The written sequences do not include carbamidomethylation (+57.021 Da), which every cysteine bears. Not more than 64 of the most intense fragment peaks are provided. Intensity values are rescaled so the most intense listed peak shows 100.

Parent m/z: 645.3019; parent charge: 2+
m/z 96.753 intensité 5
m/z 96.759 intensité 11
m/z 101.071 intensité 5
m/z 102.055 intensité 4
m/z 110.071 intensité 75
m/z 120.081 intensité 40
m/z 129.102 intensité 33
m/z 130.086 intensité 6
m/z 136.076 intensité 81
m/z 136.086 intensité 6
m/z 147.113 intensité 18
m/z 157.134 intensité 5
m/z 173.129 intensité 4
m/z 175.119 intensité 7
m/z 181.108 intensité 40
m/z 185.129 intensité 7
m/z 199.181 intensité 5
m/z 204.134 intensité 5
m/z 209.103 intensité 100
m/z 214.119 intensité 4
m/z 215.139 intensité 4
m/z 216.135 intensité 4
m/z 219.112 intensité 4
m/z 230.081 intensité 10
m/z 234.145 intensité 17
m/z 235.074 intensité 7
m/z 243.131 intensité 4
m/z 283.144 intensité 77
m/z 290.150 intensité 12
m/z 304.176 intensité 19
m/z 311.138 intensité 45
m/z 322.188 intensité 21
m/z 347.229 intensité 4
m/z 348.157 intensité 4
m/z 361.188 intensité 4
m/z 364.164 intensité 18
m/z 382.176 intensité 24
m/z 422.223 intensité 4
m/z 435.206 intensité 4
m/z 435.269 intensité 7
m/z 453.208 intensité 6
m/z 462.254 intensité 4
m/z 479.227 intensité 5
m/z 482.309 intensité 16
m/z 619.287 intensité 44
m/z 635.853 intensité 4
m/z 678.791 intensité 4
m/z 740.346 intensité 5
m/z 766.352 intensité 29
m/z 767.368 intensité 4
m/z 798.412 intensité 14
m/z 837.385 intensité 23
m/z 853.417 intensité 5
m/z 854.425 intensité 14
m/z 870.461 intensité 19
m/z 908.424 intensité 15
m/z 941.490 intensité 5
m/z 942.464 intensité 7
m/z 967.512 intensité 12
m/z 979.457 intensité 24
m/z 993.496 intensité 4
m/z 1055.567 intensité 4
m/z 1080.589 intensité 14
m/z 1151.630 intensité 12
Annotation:
- 147.11: y1
- 204.13: y2
- 364.16: y3
- 435.21: y4
- 619.29: y6
- 766.35: y7
- 837.39: y8
- 908.42: y9
- 979.46: y10
- 311.14: b2
- 382.18: b3
- 453.21: b4
- 129.10: y1-H2O
- 130.09: y1-NH3
- 283.14: a2
- 214.12: int AAA
- 219.11: int FA
- 290.15: int FAA
- 361.19: int FAAA
- 120.08: Imm-F
- 136.08: Imm-Y
Interpretation: YFAAAFPSACGK
Certainty: 0.99
PTMs: only the fixed ones; Formula: C60H84N14O16S; Theoretical neutral mass: 1288.5910 Da; Matched intensity: 50%; Bond coverage: 9 of 11; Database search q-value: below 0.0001; Protein match: phosphoenolpyruvate carboxykinase (GTP) (TRIADDRAFT_49773, B3RIR2); Location: 266-277; Measured neutral mass: 1288.589 Da; Order not fixed by the main ion series: Y1-F2, P7-S8
Likely interfering peptide: HALIIYDDLSK (2+, m/z 644.35): b2 209.10, y2 234.15, b3 322.19, y3 347.23, b4 435.27, y4 462.25, y6 740.35

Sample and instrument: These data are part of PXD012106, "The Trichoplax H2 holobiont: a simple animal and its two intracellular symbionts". The sample derives from Trichoplax sp. H2. Proteolysis was carried out with trypsin. The fragmentation method was HCD, and the measurements were made on Q Exactive.